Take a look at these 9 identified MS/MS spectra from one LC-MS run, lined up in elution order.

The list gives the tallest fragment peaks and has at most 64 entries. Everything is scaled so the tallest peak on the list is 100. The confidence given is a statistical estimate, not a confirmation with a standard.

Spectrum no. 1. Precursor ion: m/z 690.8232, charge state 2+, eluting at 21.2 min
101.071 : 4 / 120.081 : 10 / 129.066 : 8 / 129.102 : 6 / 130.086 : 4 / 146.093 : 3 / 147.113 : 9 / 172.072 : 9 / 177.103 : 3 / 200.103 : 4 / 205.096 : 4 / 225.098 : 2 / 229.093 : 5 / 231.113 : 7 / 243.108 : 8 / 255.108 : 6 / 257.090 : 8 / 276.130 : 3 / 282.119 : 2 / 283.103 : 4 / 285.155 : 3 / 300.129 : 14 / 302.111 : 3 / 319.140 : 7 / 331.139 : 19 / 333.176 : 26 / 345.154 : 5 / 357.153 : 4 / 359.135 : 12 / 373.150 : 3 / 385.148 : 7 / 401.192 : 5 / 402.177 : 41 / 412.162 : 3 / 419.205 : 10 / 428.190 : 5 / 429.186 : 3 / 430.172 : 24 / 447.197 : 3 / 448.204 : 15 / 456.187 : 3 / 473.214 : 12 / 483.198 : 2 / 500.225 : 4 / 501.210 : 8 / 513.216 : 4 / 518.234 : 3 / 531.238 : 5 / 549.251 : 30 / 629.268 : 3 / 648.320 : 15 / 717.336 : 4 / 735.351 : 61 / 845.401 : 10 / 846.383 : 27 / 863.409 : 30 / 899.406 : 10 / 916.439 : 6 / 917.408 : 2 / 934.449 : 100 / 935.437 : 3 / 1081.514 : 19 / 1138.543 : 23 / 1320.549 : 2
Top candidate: AGNGFAQSVTDGEK
Confidence: very high, 99%
Modifications: none; Molecular formula: C57H89N17O23; Mass error: +0.1 ppm; Bond coverage: 11 of 13; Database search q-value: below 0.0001
Fragment ions: 101.071 is a2; 120.081 is F immonium; 129.066 is b2; 129.102 is y1-H2O; 130.086 is y1-NH3; 147.113 is y1; 172.072 is internal GN; 177.103 is internal GF-CO; 200.103 is internal AQ; 205.096 is internal GF; 225.098 is b3-H2O; 229.093 is internal GNG; 243.108 is b3; 282.119 is b4-H2O; 283.103 is b4-NH3; 300.129 is b4; 319.140 is internal NGF; 333.176 is y3; 419.205 is a5; 429.186 is b5-H2O; 430.172 is b5-NH3; 447.197 is b5; 448.204 is y4; 500.225 is b6-H2O; 501.210 is b6-NH3; 518.234 is b6; 531.238 is y5-H2O; 549.251 is y5; 629.268 is b7-NH3; 648.320 is y6; 717.336 is y7-H2O; 735.351 is y7; 845.401 is y8-H2O; 846.383 is y8-NH3; 863.409 is y8; 916.439 is y9-H2O; 934.449 is y9; 1081.514 is y10; 1138.543 is y11

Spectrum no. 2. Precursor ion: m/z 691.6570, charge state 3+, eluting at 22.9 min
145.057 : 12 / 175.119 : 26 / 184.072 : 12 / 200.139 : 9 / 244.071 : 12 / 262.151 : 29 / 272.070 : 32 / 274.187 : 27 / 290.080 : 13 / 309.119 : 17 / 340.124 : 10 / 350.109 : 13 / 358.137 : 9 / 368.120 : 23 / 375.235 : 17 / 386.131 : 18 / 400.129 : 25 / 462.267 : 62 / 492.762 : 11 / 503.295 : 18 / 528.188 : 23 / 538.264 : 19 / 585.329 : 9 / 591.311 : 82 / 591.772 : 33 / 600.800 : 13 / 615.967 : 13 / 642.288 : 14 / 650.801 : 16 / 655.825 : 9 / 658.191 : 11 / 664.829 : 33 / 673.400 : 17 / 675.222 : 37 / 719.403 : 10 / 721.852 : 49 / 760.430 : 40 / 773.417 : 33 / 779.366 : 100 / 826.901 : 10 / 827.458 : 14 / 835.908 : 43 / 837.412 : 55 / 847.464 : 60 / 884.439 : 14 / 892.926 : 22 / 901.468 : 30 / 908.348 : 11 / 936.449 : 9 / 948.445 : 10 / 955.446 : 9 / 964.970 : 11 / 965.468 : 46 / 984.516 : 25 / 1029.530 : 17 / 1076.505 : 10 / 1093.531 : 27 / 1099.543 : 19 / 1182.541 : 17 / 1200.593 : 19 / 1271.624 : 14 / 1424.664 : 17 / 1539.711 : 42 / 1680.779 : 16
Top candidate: GSGSNLDNGATDHSSGISQIR
Confidence: very high, 99%
Modifications: none; Molecular formula: C81H133N29O35; Mass error: -1.3 ppm; Bond coverage: 16 of 20; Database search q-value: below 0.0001
Fragment ions: 175.119 is y1; 184.072 is b3-H2O; 340.124 is internal DHS; 358.137 is internal DNGA; 386.131 is b5-NH3; 492.762 is y9(2+); 503.295 is y4; 600.800 is y11(2+); 655.825 is y13-H2O(2+); 664.829 is y13(2+); 673.400 is y6; 721.852 is y14(2+); 760.430 is y7; 779.366 is y15(2+); 826.901 is y16-H2O(2+); 835.908 is y16(2+); 847.464 is y8; 892.926 is y17(2+); 936.449 is y18(2+); 964.970 is y19(2+); 984.516 is y9; 1099.543 is y10; 1200.593 is y11; 1271.624 is y12; 1424.664 is y14-H2O; 1539.711 is y15-H2O
Another precursor seems to contribute: EC[Carbamidomethyl]QQM[Oxidation]VESLSR, 2+, precursor 691.81. Ions: 262.151 is y2; 290.080 is b2; 375.235 is y3; 462.267 is y4; 591.311 is y5; 837.412 is y7; 965.468 is y8; 1093.531 is y9

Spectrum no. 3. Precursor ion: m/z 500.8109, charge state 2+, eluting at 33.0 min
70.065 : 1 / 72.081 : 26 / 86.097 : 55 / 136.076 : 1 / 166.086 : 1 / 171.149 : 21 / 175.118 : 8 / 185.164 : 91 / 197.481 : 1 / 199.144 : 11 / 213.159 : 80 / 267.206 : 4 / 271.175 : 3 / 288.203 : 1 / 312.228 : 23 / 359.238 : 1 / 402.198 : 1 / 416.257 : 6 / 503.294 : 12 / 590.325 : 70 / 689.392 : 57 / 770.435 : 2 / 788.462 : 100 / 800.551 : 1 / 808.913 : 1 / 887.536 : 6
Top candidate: IVVVSSGAIR
Confidence: very high, 99%
Modifications: none; Molecular formula: C44H81N13O13; Mass error: -0.4 ppm; Bond coverage: 9 of 9; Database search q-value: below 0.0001
Fragment ions: 72.081 is V immonium; 86.097 is L/I immonium; 171.149 is internal VV-CO; 175.118 is y1; 185.164 is a2; 199.144 is internal VV; 213.159 is b2; 271.175 is y2-NH3; 288.203 is y2; 312.228 is b3; 359.238 is y3; 416.257 is y4; 503.294 is y5; 590.325 is y6; 689.392 is y7; 788.462 is y8; 887.536 is y9

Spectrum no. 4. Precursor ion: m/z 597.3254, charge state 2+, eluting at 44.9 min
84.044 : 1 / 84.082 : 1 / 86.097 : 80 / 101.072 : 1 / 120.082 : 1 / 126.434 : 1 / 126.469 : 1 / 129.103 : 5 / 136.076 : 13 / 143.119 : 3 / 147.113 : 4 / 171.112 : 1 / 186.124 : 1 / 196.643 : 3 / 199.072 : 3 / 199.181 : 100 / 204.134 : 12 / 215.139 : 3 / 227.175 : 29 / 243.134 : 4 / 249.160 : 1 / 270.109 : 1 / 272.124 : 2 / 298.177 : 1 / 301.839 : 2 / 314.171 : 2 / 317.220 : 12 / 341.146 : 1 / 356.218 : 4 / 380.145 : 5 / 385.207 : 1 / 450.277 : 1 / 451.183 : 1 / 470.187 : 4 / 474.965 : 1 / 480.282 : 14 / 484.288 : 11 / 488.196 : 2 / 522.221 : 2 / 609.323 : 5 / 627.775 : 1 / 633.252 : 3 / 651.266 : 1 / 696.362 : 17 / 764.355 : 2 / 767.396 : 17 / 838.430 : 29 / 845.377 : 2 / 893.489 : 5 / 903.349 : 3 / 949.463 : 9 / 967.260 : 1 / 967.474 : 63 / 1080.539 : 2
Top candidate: LIEAASEYLGK
Confidence: very high, 99%
Modifications: none; Molecular formula: C54H88N12O18; Mass error: +1.9 ppm; Bond coverage: 9 of 10; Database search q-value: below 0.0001
Fragment ions: 84.044 is E-H2O immonium; 84.082 is K-NH3 immonium; 86.097 is L/I immonium; 129.103 is y1-H2O; 136.076 is Y immonium; 143.119 is internal LG-CO; 147.113 is y1; 171.112 is internal LG; 186.124 is y2-H2O; 199.181 is a2; 204.134 is y2; 215.139 is internal IE-CO; 227.175 is b2; 243.134 is internal IE; 272.124 is internal EAA; 314.171 is internal IEA; 317.220 is y3; 356.218 is b3; 380.145 is internal SEY; 385.207 is internal IEAA; 451.183 is internal ASEY; 480.282 is y4; 609.323 is y5; 696.362 is y6; 767.396 is y7; 838.430 is y8; 949.463 is y9-H2O; 967.474 is y9

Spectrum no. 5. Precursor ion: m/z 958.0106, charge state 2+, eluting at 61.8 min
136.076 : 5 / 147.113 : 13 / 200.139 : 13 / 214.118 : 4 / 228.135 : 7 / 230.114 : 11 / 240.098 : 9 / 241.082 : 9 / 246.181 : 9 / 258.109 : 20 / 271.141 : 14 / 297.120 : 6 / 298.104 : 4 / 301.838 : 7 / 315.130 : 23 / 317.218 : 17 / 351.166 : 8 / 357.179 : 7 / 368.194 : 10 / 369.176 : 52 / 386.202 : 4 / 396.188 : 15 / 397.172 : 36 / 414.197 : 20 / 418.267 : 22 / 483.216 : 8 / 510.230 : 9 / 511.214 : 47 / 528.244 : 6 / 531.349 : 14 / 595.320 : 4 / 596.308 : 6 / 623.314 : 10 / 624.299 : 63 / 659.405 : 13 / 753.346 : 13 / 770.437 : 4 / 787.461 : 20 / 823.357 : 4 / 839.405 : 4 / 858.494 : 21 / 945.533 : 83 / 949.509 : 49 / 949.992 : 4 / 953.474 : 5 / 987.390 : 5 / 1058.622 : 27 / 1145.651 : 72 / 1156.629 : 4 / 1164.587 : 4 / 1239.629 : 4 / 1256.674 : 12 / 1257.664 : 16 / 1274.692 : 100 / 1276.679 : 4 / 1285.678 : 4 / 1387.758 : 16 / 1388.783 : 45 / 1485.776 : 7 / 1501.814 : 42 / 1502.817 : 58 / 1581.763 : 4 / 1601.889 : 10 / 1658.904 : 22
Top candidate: QEGVNIESLSAQQLTAVK
Confidence: very high, 99%
Modifications: none; Molecular formula: C81H139N23O30; Mass error: +0.4 ppm; Bond coverage: 16 of 17; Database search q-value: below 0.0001
Fragment ions: 147.113 is y1; 200.139 is internal NI-CO; 214.118 is internal VN; 228.135 is internal NI; 230.114 is a2; 240.098 is b2-H2O; 241.082 is b2-NH3; 246.181 is y2; 258.109 is b2; 271.141 is internal GVN; 297.120 is b3-H2O; 298.104 is b3-NH3; 315.130 is b3; 317.218 is y3; 357.179 is internal NIE; 386.202 is a4; 396.188 is b4-H2O; 397.172 is b4-NH3; 414.197 is b4; 418.267 is y4; 510.230 is b5-H2O; 511.214 is b5-NH3; 528.244 is b5; 531.349 is y5; 623.314 is b6-H2O; 624.299 is b6-NH3; 659.405 is y6; 753.346 is b7-NH3; 770.437 is y7-NH3; 787.461 is y7; 858.494 is y8; 945.533 is y9; 949.509 is precursor-NH3(2+); 1058.622 is y10; 1145.651 is y11; 1256.674 is y12-H2O; 1257.664 is y12-NH3; 1274.692 is y12; 1387.758 is y13; 1501.814 is y14; 1502.817 is y14+i; 1581.763 is b15-NH3

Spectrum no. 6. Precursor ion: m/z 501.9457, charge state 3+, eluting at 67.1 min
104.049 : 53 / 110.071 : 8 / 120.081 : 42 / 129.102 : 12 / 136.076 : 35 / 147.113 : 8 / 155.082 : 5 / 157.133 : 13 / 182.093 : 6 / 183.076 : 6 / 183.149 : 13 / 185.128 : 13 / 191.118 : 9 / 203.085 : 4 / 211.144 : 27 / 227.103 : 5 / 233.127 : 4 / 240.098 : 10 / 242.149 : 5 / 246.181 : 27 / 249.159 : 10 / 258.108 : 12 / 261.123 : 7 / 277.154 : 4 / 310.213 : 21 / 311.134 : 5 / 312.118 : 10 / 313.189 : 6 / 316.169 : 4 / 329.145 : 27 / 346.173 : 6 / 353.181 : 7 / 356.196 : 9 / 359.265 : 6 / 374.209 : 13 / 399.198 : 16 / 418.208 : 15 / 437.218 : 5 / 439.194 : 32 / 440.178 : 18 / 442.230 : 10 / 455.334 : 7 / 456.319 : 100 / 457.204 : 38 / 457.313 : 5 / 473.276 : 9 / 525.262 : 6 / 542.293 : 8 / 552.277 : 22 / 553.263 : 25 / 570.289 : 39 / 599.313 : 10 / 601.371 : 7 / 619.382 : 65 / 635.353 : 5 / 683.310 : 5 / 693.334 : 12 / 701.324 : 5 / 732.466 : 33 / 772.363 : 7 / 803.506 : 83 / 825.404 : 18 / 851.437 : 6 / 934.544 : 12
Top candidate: QAEQIMAIYPIVK
Confidence: very high, 99%
Modifications: none; Molecular formula: C69H114N16O19S; Mass error: -0.9 ppm; Bond coverage: 10 of 12; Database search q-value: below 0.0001
Fragment ions: 129.102 is y1-H2O; 136.076 is Y immonium; 147.113 is y1; 157.133 is internal AI-CO; 182.093 is b2-H2O; 183.076 is b2-NH3; 183.149 is internal PI-CO; 185.128 is internal AI; 203.085 is internal MA; 211.144 is internal PI; 233.127 is internal YP-CO; 240.098 is internal EQ-H2O; 242.149 is internal QI; 246.181 is y2; 249.159 is internal IY-CO; 258.108 is internal EQ; 261.123 is internal YP; 277.154 is internal IY; 310.213 is internal PIV; 311.134 is b3-H2O; 312.118 is b3-NH3; 316.169 is internal IMA; 329.145 is b3; 359.265 is y3; 374.209 is internal IYP; 439.194 is b4-H2O; 440.178 is b4-NH3; 442.230 is internal AEQI; 456.319 is y4; 457.204 is b4; 473.276 is internal YPIV; 542.293 is a5; 552.277 is b5-H2O; 553.263 is b5-NH3; 570.289 is b5; 619.382 is y5; 701.324 is b6; 732.466 is y6; 772.363 is b7; 803.506 is y7; 934.544 is y8

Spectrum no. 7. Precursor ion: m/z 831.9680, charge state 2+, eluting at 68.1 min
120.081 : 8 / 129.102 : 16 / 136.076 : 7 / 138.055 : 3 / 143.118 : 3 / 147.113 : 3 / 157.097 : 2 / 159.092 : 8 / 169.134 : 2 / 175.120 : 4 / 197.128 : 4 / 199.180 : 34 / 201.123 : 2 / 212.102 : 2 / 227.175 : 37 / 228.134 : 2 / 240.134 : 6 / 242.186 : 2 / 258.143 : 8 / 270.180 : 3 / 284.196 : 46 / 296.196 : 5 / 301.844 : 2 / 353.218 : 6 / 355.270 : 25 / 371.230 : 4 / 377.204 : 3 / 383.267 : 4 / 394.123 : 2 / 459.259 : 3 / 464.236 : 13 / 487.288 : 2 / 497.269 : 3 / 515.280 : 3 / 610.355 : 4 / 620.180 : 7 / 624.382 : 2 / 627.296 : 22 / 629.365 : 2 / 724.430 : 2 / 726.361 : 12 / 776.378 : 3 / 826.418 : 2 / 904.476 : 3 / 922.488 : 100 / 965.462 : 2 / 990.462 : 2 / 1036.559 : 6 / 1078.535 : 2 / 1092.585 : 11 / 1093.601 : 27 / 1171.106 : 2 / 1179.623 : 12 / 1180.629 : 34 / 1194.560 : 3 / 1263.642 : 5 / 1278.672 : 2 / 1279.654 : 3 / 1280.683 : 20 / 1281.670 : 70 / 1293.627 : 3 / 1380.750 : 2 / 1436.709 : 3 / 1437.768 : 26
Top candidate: LLGVTSGIPVVYSTEK
Confidence: very high, 99%
Modifications: none; Molecular formula: C76H127N17O24; Mass error: -1.5 ppm; Bond coverage: 11 of 15; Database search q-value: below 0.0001
Fragment ions: 129.102 is y1-H2O; 136.076 is Y immonium; 147.113 is y1; 157.097 is internal GV; 169.134 is internal PV-CO; 197.128 is internal PV; 199.180 is a2; 201.123 is internal VT; 227.175 is b2; 258.143 is y2-H2O; 270.180 is internal LGV; 284.196 is b3; 296.196 is internal PVV; 355.270 is a4; 371.230 is internal LGVT; 377.204 is y3; 383.267 is b4; 459.259 is internal PVVY; 464.236 is y4; 610.355 is b7-H2O; 627.296 is y5; 726.361 is y6; 904.476 is y8-H2O; 922.488 is y8; 1092.585 is y10; 1179.623 is y11; 1263.642 is y12-NH3; 1280.683 is y12

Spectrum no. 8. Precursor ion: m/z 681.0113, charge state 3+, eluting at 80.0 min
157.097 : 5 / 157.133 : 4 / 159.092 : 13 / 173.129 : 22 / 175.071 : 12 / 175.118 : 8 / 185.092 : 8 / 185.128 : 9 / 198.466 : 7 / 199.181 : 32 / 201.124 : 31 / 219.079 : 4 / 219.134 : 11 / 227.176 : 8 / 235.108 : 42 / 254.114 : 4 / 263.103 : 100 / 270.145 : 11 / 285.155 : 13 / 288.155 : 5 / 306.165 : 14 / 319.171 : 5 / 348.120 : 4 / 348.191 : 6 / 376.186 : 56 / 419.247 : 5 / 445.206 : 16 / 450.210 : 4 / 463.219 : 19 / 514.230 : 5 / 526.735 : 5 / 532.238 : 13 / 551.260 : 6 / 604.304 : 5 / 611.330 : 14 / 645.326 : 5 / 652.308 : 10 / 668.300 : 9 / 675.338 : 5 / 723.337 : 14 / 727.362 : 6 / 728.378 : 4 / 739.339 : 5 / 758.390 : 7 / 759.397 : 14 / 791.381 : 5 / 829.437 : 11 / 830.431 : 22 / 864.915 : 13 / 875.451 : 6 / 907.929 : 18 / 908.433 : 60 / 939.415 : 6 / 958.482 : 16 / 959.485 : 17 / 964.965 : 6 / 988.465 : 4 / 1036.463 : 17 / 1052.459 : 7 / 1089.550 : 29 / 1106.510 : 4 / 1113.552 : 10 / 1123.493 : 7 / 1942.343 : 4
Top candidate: VGQLFM[Oxidation]IISPSEATTMSGR
Confidence: high, 90%
Modifications: oxidation on M6; Molecular formula: C87H145N23O29S2; Mass error: +4.9 ppm; Bond coverage: 12 of 18; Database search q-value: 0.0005
Fragment ions: 157.097 is b2; 175.118 is y1; 285.155 is b3; 319.171 is y3; 450.210 is y4; 551.260 is y5; 652.308 is y6; 675.338 is y13(2+); 723.337 is y7; 939.415 is y9; 1036.463 is y10; 1123.493 is y11

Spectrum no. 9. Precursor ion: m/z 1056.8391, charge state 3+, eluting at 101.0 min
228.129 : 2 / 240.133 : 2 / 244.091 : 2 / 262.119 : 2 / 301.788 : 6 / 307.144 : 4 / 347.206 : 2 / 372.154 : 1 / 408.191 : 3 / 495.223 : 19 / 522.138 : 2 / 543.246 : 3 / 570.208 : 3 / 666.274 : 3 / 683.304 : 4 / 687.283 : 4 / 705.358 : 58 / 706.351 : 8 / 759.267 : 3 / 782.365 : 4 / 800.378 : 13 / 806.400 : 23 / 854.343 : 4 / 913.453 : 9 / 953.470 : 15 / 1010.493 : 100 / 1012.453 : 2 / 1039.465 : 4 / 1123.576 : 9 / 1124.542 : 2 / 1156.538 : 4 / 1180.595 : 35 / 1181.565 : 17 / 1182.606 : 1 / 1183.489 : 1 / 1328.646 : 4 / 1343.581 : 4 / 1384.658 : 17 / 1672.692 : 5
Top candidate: VSAGAGDEILNEADVDDIGFGIGFTPLSTC[Carbamidomethyl]K
Confidence: high, 90%
Modifications: carbamidomethylation on C30; Molecular formula: C137H214N34O50S; Mass error: -0.4 ppm; Bond coverage: 14 of 30; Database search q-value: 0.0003
Fragment ions: 240.133 is b3-H2O; 244.091 is internal NE; 262.119 is internal GFG; 307.144 is y2; 408.191 is y3; 495.223 is y4; 687.283 is b8; 705.358 is y6; 782.365 is b9-H2O; 800.378 is b9; 806.400 is y7; 913.453 is b10; 953.470 is y8; 1010.493 is y9; 1123.576 is y10; 1156.538 is b12; 1180.595 is y11; 1384.658 is y13

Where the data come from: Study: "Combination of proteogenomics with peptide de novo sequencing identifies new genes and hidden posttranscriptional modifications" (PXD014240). Origin (species): Sordaria macrospora. Proteins were cut into peptides with trypsin.